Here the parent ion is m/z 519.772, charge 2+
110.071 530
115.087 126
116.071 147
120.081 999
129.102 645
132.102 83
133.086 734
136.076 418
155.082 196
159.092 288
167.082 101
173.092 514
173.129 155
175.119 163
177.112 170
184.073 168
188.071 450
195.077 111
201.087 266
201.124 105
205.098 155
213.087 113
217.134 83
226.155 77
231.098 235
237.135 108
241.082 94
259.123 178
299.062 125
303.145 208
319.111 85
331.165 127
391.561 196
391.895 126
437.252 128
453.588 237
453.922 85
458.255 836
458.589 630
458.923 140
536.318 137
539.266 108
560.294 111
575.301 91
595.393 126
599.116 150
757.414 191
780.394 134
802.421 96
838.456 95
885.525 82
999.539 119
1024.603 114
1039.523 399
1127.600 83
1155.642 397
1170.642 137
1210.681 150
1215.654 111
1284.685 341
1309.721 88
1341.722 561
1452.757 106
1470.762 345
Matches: {"AESLVHVHF": 0.85, "something else": 0.15}
Elemental formula: C48H71N13O13; Calculated monoisotopic mass: 1037.5294 Da; Bond coverage: 3 of 8; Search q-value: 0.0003; Source protein: Sterol regulatory element-binding protein cleavage-activating protein (SCAP, Q12770); Position in protein: 268-276; Protein's organism: Homo sapiens; Observed mass: 1037.529 Da; Order not fixed by the main ion series: A1-E2, S3-V5, H6-V7, H8-F9
Peak labels: {"110.071": "imm H", "120.081": "imm F", "173.092": "a2+", "201.087": "b2+", "303.145": "y2+", "539.266": "y4+", "838.456": "y7+"}
Apparently also in the isolation window: AEMRIRLEQARW, charge 3, m/z 520.28; its peaks: y1+ 205.098, y4+ 560.294, b6+ 757.414, y6+ 802.421, b8+ 999.539, b9+ 1127.600

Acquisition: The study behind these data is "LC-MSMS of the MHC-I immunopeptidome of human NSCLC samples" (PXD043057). Taxon: Homo sapiens. Sample conditions: material: lung tumor tissue; clinical group: non-small cell lung carcinoma; extract: MHC class I immunoprecipitation (W6/32), eluted peptides. The peptides were measured without protease digestion. Spectrometer: orbitrap.